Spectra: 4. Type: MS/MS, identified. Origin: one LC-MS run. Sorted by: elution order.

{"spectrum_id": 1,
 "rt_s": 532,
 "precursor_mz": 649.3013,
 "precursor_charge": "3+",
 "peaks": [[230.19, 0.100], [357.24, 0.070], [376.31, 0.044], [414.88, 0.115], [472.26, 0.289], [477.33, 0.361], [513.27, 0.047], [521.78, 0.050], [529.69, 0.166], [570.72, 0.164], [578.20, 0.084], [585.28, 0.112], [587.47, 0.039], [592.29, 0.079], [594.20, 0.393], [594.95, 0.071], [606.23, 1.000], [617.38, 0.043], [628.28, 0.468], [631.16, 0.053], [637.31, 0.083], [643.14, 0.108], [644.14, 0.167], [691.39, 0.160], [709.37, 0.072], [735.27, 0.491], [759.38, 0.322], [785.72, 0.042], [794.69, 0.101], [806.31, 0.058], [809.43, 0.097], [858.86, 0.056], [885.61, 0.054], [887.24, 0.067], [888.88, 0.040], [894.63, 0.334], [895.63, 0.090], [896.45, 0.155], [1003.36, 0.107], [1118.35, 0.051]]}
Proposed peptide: [TMT6plex]-VAEDDEDDDVDTK[TMT6plex] and a sodium ion in place of a proton (+21.982 Da), position not fixed by the fragments
P(correct): 90%
Explained peaks:
376.31  y1
477.33  y2
592.29  y3
691.39  y4
806.31  y5
472.26  y6^2
529.69  y7^2
594.20  y8^2
709.37  y10^2
809.43  y12^2
759.38  b5
1003.36  b7
570.72  b8^2
628.28  b9^2
735.27  b11^2
785.72  b12^2
585.28  y8-H2O^2

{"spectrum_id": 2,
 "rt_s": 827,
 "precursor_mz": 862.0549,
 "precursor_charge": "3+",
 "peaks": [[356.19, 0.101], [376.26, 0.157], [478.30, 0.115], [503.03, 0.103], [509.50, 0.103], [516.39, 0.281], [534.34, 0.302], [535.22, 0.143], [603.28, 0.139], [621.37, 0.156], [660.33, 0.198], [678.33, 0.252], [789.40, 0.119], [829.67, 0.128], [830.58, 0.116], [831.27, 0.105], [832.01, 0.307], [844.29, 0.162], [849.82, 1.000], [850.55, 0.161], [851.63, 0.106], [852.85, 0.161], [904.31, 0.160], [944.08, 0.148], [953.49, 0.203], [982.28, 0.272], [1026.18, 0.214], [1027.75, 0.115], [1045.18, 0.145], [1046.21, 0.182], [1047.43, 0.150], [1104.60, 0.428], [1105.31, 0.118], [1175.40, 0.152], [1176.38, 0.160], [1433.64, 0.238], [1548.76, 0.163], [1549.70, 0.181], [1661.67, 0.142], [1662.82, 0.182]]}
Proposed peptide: [TMT6plex]-DGGLDDDEEEEDLDEGSGTK[TMT6plex] selected as M+1
P(correct): 90%
Formula: C98[13C]8H165N23[15N]2O49
Explained peaks:
376.26  y1
534.34  y3
621.37  y4
678.33  y5
1046.21  b8
1175.40  b9
1433.64  b11
1548.76  b12
1661.67  b13
831.27  b13^2
953.49  b15^2
982.28  b16^2
1104.60  b19^2
516.39  y3-H2O
603.28  y4-H2O
660.33  y5-H2O
789.40  y6-H2O
904.31  y7-H2O
1045.18  b18-H2O^2
535.22  y3 13C
1549.70  b12 13C
1662.82  b13 13C

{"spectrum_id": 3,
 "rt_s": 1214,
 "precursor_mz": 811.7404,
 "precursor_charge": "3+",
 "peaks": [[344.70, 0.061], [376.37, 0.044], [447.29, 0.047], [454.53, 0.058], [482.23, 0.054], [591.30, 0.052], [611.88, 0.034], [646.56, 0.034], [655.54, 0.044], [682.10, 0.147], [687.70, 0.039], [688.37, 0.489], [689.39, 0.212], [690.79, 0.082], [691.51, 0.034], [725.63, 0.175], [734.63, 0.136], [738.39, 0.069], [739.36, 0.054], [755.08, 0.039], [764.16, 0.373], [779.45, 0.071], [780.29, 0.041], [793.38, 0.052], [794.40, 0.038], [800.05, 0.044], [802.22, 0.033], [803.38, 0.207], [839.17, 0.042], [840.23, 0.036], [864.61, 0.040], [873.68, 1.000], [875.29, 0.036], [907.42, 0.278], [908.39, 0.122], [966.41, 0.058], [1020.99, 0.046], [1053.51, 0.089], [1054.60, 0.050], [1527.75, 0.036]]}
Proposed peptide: [TMT6plex]-HDPSLQPW[Dioxidation]SASYDPGSAK[TMT6plex]
P(correct): 85%
Formula: C102[13C]8H163N25[15N]2O35
Explained peaks:
376.37  y1
447.29  y2
591.30  y4
688.37  y5
344.70  y5^2
803.38  y6
966.41  y7
1053.51  y8
764.16  y12^2
482.23  b2
779.45  b5
907.42  b6
611.88  b8^2
655.54  b9^2
690.79  b10^2
734.63  b11^2
873.68  b13^2
682.10  b10-H2O^2 or b10-NH3^2
725.63  b11-H2O^2 or b11-NH3^2
689.39  y5 13C
780.29  b5 13C
908.39  b6 13C
1054.60  y8 13C

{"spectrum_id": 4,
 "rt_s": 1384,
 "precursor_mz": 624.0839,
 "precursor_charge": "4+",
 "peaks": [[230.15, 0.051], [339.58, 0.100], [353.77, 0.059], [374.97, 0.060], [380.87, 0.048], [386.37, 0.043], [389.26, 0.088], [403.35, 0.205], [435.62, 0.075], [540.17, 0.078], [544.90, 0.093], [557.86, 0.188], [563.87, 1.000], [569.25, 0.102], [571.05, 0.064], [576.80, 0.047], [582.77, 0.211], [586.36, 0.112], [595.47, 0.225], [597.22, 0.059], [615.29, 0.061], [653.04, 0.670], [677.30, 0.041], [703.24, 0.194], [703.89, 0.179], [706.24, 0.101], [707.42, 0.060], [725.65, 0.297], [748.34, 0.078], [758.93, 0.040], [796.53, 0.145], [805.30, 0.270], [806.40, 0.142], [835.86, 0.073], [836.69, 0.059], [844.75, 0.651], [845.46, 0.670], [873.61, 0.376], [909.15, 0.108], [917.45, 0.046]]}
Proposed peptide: GYVK[TMT6plex]AGPWTPEAAVEHPEAVR
P(correct): 90%
Formula: C111[13C]4H174N29[15N]O32
Explained peaks:
653.04  y12^2
435.62  y12^3
703.24  y13^2
796.53  y14^2
844.75  y15^2
563.87  y15^3
873.61  y16^2
582.77  y16^3
909.15  y17^2
725.65  y18^3
677.30  b4
339.58  b4^2
748.34  b5
374.97  b5^2
805.30  b6
544.90  b8^2
403.35  b6^2 or y11^3
595.47  b9^2 or y11-H2O^2
806.40  b6 13C

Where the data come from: Sample species: Mus musculus. Experimental condition: material: liver; strain: Collaborative Cross inbred strains (mixed); mixed: 10 Collaborative Cross mice of both sexes plus pooled reference channel. Protease: trypsin. MS/MS on Orbitrap Fusion Lumos, fragmentation by CID. Fragment masses are of low resolution, good to about 0.5 m/z.